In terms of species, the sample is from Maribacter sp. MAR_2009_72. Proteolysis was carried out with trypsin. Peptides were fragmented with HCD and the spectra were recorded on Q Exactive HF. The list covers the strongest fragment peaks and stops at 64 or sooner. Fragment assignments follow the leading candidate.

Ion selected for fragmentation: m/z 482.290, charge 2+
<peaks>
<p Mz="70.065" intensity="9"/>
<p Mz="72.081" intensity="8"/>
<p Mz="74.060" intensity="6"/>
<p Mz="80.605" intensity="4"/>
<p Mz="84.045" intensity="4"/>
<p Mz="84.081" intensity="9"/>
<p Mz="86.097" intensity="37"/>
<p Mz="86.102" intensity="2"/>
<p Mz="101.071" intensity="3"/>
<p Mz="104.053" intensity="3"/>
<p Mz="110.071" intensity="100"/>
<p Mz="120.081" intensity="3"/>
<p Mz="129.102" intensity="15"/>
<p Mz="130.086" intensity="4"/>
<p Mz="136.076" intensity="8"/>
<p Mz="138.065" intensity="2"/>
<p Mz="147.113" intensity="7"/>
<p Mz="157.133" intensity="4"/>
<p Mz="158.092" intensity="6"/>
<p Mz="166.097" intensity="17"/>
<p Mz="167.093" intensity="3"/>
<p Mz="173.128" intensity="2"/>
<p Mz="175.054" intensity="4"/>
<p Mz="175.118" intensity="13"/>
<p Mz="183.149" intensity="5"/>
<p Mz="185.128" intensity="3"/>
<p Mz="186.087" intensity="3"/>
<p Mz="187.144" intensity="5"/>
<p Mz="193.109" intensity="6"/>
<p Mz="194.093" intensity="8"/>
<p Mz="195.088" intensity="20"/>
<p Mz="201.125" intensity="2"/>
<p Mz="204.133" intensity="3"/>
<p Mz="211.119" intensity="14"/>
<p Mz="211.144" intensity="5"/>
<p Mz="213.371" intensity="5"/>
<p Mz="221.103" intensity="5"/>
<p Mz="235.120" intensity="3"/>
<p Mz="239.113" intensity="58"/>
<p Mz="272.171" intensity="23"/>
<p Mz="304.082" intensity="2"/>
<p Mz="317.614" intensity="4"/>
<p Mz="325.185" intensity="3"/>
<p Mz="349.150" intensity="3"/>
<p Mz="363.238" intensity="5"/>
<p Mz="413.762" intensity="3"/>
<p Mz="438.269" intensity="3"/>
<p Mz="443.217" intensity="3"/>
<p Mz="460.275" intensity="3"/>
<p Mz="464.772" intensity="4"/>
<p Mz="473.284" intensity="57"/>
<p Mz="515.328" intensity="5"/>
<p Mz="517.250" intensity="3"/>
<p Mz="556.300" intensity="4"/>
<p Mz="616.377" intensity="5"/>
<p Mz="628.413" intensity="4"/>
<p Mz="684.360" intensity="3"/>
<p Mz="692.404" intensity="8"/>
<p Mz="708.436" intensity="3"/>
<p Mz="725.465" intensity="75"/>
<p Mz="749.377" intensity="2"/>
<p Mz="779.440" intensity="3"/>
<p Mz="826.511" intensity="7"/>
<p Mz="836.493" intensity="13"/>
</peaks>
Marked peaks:
m/z 110.071: immonium H
m/z 725.465: y(6)
m/z 239.113: b(2)
m/z 473.284: precursor-H2O++
m/z 86.097: immonium L/I
m/z 211.119: a(2)
m/z 175.118: y(1)
m/z 70.065: immonium P
m/z 826.511: y(7)
m/z 158.092: y(1)-NH3
m/z 74.060: immonium T
m/z 221.103: b(2)-H2O
m/z 363.238: y(6)++
m/z 515.328: y(4)
m/z 211.144: int. PL
m/z 183.149: int. PL-CO
m/z 628.413: y(5)
m/z 438.269: int. PLNI
m/z 708.436: y(6)-NH3
m/z 325.185: int. PLN
m/z 413.762: y(7)++
Leading candidate: HTPLNIIR - confident
Calculated monoisotopic mass: 962.5661 Da
Explained intensity: 64%
Cleavages seen: 5 of 7
Measured neutral mass: 962.565 Da